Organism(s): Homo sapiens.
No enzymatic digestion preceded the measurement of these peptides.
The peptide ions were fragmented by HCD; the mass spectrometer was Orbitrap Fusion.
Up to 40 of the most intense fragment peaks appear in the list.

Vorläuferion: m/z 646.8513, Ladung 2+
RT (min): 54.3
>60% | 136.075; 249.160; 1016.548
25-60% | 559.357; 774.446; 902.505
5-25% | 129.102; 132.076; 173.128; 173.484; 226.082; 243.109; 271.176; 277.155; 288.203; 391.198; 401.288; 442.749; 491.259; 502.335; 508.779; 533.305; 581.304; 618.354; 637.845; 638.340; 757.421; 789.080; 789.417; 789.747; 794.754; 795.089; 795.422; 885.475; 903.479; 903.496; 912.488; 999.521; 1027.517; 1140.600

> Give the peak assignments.
288.203  y2 +RL
401.288  y3 +I
502.335  y4 +T
559.357  y5 +G
774.446  y7 +QS
902.505  y8 +Q
1016.548  y9 +N
508.779  y9++
277.155  b2 +YL
391.198  b3 +N
581.304  b10++
271.176  y2-NH3
757.421  y7-NH3
885.475  y8-NH3
442.749  y8-H2O++
999.521  y9-NH3
249.160  a2
637.845  p-H2O++
638.340  p-NH3++
243.109  int. NQ
136.075  immonium Y

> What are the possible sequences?
YLNQQSGTIRL
Estimated confidence: 99%

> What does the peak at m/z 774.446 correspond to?
What appears at m/z 774.446 is y7, namely the last 7 residues (QSGTIRL), charge 1+.

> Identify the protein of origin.
E3 ubiquitin-protein ligase UBR5 (UBR5, O95071), residues 1370 to 1380.